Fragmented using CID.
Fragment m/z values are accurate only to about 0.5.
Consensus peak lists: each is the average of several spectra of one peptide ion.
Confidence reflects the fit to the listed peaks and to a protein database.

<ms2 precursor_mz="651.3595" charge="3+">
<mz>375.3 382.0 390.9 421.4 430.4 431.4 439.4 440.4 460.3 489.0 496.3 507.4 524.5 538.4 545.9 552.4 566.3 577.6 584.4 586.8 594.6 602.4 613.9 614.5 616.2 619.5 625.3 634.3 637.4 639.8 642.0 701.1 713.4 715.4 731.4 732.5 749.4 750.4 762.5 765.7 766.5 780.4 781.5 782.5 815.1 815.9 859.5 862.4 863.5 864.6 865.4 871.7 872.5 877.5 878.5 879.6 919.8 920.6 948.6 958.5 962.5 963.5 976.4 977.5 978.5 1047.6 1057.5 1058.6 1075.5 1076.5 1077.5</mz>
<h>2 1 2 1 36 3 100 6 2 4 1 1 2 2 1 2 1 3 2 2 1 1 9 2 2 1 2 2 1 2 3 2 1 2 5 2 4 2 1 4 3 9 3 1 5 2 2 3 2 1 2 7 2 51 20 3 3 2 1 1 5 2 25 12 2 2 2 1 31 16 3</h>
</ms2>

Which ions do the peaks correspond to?
780.4 y7
877.5 y8 +P
439.4 y8++
815.1 y15++
871.7 y16++ +I
613.9 y17+++ +P
862.4 b7
1075.5 b10 +GGV
976.4 y9 or b9
781.5 y7 13C
878.5 y8 13C
1076.5 b10 13C

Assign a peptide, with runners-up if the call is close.
IPIVEYFGGVPPVNVSHK [secure, 99%]